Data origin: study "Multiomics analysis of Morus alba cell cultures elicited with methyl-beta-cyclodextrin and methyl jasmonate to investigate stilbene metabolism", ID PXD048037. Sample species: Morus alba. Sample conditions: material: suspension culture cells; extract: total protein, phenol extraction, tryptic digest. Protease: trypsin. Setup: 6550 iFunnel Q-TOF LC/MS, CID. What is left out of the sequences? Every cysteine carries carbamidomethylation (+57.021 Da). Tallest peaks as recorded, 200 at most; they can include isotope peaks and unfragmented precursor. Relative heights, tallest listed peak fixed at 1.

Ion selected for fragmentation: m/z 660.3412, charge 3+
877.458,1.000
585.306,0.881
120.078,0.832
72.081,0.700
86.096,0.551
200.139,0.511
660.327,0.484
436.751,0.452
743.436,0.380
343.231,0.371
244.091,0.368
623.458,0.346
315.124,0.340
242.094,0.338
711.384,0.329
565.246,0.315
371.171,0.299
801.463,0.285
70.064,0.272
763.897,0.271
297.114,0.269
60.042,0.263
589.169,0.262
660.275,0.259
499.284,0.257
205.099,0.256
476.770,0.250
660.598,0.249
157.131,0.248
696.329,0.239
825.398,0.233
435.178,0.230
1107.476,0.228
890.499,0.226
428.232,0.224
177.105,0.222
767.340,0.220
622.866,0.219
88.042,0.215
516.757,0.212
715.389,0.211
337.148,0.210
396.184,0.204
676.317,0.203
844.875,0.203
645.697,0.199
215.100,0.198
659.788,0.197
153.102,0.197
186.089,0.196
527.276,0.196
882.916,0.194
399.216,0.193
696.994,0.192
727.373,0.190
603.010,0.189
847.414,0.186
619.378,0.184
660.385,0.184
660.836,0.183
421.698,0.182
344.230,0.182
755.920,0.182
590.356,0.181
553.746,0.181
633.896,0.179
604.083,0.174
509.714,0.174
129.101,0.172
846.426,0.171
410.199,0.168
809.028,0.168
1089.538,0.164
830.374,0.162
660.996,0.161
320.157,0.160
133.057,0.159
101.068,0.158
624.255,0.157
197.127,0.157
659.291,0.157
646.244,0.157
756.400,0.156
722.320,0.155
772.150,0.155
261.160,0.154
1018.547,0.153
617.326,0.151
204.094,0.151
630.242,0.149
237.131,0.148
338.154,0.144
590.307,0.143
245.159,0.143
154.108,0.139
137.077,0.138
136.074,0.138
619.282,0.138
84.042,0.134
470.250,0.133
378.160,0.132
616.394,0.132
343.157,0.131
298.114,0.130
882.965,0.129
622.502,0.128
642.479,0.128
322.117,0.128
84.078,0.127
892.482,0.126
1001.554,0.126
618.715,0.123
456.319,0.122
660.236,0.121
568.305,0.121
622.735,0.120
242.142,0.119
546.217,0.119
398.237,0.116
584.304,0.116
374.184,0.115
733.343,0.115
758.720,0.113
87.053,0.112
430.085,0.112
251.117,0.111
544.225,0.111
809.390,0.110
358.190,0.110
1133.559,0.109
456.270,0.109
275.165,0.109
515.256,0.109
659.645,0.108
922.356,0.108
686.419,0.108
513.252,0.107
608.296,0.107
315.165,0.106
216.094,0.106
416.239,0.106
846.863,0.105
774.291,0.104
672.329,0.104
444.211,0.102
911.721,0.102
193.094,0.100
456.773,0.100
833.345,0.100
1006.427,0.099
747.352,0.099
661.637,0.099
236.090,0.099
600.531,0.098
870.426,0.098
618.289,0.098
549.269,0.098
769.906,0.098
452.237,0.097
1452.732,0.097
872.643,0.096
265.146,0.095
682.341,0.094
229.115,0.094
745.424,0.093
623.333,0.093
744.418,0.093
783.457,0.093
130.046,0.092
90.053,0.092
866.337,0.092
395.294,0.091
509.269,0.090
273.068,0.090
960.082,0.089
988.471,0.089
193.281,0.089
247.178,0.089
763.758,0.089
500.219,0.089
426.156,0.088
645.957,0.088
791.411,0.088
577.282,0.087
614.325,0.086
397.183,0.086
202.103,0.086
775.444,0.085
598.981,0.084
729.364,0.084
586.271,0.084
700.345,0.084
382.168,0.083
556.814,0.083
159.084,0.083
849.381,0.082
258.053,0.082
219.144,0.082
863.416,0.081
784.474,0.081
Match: EGQVIGYVDQFGTELPVK
Conf.: 0.90
Molecular formula: C90H139N21O29
Explained intensity: 21%
Bonds covered: 11 of 17
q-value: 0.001
From protein: Lipoyl-binding domain-containing protein (L484_012276, W9QJ96)
Position in protein: 233-250
Observed mass: 1978.002 Da
Fragment matches: imm. P (70.064); imm. V (72.081); imm. E-H2O (84.042); imm. L/I (86.096); imm. F (120.078); y1-H2O (129.101); imm. Y (136.074); b3-H2O (297.114); b3 (315.124); int. GYV (320.157); int. VDQ (343.157); y3 (343.231); int. YVD (378.160); b4-H2O (396.184); int. GQVI (398.237); y8-H2O 2+ (436.751); y4 (456.319); a5 (499.284); b5-H2O (509.269); b5 (527.276); b6 (584.304); y17 3+ (617.326); y7 (743.436); b7 (747.352); b8 (846.426); y8 (890.499); y9 (1018.547); b10 (1089.538); y10 (1133.559); y13 (1452.732)